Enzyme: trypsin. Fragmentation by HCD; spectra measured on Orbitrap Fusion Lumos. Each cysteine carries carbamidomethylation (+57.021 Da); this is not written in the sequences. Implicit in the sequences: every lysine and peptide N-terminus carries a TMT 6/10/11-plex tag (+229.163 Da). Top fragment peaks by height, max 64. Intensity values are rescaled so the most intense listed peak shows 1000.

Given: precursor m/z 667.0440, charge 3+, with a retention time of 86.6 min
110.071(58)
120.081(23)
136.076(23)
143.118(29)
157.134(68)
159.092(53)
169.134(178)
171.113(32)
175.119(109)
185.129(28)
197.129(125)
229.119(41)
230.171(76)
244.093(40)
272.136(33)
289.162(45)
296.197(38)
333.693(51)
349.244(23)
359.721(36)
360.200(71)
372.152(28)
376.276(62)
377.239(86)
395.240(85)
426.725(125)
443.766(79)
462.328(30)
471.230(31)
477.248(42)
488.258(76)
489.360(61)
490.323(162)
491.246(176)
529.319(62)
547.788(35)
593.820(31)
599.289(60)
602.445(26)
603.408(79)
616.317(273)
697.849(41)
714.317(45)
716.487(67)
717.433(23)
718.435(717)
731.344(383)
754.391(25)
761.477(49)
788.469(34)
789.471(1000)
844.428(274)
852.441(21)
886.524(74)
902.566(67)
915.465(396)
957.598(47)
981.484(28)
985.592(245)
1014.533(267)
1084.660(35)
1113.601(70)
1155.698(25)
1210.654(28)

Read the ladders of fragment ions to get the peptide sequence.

Precursor m/z 667.0440, charge 3+, neutral mass 1998.110 Da.

The y series goes from the C-terminus, and its starting value is water plus a proton (19.018):
y1 175.119: +156.101 = R
y2 289.162: +114.043 = N
y3 360.200: +71.038 = A
y4 488.258: +128.058 = Q
y5 616.317: +128.059 = Q
y6 731.344: +115.027 = D
y7 844.428: +113.084 = L/I
y8 915.465: +71.037 = A
y9 1014.533: +99.068 = V
y10 1113.601: +99.068 = V
y11 1210.654: +97.053 = P
The whole peptide (MH+) lies 788.46 above the last y ion, matching unidentified residues

Take a proton (1.007) as the start and read the b series from the N-terminus:
b1 377.239: +376.232 = F with the terminal +229.16
b2 490.323: +113.084 = L/I
b3 603.408: +113.085 = L/I
b4 718.435: +115.027 = D
b5 789.471: +71.036 = A
b6 886.524: +97.053 = P
b7 985.592: +99.068 = V
b8 1084.660: +99.068 = V
b9 1155.698: +71.038 = A

Match = FILDAPVVAIDQQANR, mass (calc.) = 1998.110 Da. The steps do not tell L from I, so the letters chosen there are not shown by the ladders.

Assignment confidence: very strong
Annotation: {"imm(F)": 120.081, "internal VA-CO": 143.118, "internal AI-CO": 157.134, "internal PV-CO": 169.134, "internal VA": 171.113, "y1": 175.119, "internal AI": 185.129, "internal PV": 197.129, "internal LD": 229.119, "whole tag": 230.171, "internal DQ": 244.093, "y2-NH3": 272.136, "y2": 289.162, "internal PVV": 296.197, "a1": 349.244, "y3": 360.200, "internal DQQ": 372.152, "b1": 377.239, "a2": 462.328, "y4-NH3": 471.230, "y4": 488.258, "b2": 490.323, "y5-NH3": 599.289, "b3": 603.408, "y5": 616.317, "y6-NH3": 714.317, "b4": 718.435, "y6": 731.344, "a5": 761.477, "b5": 789.471, "y7": 844.428, "b6": 886.524, "y8": 915.465, "a7": 957.598, "b7": 985.592, "y9": 1014.533, "b8": 1084.660, "y10": 1113.601, "b9": 1155.698, "y11": 1210.654}